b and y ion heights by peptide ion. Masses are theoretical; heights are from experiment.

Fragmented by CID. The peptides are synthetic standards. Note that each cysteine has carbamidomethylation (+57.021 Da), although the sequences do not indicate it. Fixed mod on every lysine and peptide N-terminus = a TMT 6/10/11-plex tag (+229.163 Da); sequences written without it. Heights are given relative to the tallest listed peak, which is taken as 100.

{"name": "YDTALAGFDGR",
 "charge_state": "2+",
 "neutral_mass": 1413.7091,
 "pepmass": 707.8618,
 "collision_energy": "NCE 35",
 "masses": [1183.583,508.260,907.463,232.140,793.429,864.466,680.345,1022.490,921.488,622.294,806.416,1068.556,393.234,551.257,609.308,735.378,1240.605,311.651,347.167],
 "heights": [100.0,69.0,64.0,48.0,32.0,32.0,24.0,18.0,14.0,13.0,10.0,10.0,9.0,9.0,9.0,8.0,6.0,2.0,2.0],
 "ion": ["b(9)","b(2)","y(9)","y(2)","b(5)","b(6)","b(4)","y(10)","b(7)","y(6)","y(8)","b(8)","b(1)","y(5)","b(3)","y(7)","b(10)","y(6)++","y(3)"]}

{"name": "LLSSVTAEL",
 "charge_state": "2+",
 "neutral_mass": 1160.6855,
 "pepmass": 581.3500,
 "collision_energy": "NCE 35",
 "masses": [901.556,729.471,830.518,433.229,532.298,261.145,1030.598,456.338,543.370,332.182,343.254,706.362],
 "heights": [100.0,76.9,53.8,30.8,30.8,23.1,23.1,15.4,15.4,7.7,7.7,7.7],
 "ion": ["b(7)","b(5)","b(6)","y(4)","y(5)","y(2)","b(8)","b(2)","b(3)","y(3)","b(1)","y(7)"]}

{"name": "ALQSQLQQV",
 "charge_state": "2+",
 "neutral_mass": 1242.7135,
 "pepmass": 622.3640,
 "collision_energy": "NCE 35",
 "masses": [998.583,870.525,757.441,246.145,542.350,374.203,487.287,702.378,301.207,414.291,629.382,615.346,830.437,943.521],
 "heights": [100.0,77.8,50.0,30.5,27.8,16.7,16.7,16.7,8.3,8.3,5.6,2.8,2.8,2.8],
 "ion": ["b(7)","b(6)","b(5)","y(2)","b(3)","y(3)","y(4)","y(6)","b(1)","b(2)","b(4)","y(5)","y(7)","y(8)"]}

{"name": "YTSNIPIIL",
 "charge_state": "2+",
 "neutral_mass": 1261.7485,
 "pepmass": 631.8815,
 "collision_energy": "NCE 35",
 "masses": [808.440,455.323,1018.577,245.186],
 "heights": [100.0,70.9,25.0,6.2],
 "ion": ["b(5)","y(4)","b(7)","y(2)"]}

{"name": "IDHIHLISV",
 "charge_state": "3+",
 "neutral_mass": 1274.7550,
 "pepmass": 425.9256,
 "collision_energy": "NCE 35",
 "masses": [536.329,579.845,479.787,205.118,409.748,458.281,708.424,298.174,318.202,595.340],
 "heights": [100.0,92.0,69.0,32.0,9.0,4.0,3.0,2.0,2.0,1.0],
 "ion": ["b(7)++","b(8)++","b(6)++","y(2)","y(7)++","b(2)","b(4)","b(3)++","y(3)","b(3)"]}

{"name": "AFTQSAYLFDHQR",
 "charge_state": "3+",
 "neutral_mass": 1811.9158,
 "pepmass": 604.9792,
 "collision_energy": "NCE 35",
 "masses": [702.332,835.451,815.416,555.263,819.909,998.514,440.236,489.743,978.479,408.212,764.414,351.670,677.382,525.262,549.323,448.276,755.880,568.778,303.178,756.865,1049.516,1111.599,220.622,1136.548,632.807,1373.694,175.119,278.135,301.207,683.331,1258.667],
 "heights": [100.0,73.0,49.0,44.0,32.0,32.0,31.0,30.0,29.0,19.0,18.0,17.0,17.0,16.0,16.0,11.0,10.0,9.0,8.0,8.0,8.0,7.0,6.0,5.0,4.0,4.0,2.0,2.0,2.0,2.0,2.0],
 "ion": ["y(5)","b(6)","y(6)","y(4)","b(12)++","b(7)","y(3)","y(7)++","y(7)","y(6)++","b(5)","y(5)++","b(4)","y(8)++","b(3)","b(2)","b(11)++","y(9)++","y(2)","y(12)++","y(8)","b(8)","y(3)++","y(9)","y(10)++","b(10)","y(1)","y(4)++","b(1)","y(11)++","b(9)"]}

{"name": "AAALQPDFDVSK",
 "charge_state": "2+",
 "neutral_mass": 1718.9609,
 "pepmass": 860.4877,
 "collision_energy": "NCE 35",
 "masses": [1036.551,684.424,562.376,556.366,824.472,443.282,1158.599,896.504,372.244,1277.694,463.308,1164.610,301.207,376.276,1348.731,1419.768,677.403,939.498,1257.668,781.477,1043.572,1344.700],
 "heights": [100.0,74.0,35.0,30.0,30.0,29.0,22.0,19.0,13.0,11.0,9.0,9.0,8.0,6.0,6.0,6.0,5.0,4.0,4.0,3.0,2.0,2.0],
 "ion": ["y(7)","b(5)","y(3)","b(4)","y(5)","b(3)","b(9)","b(7)","b(2)","y(9)","y(2)","y(8)","b(1)","y(1)","y(10)","y(11)","y(4)","y(6)","b(10)","b(6)","b(8)","b(11)"]}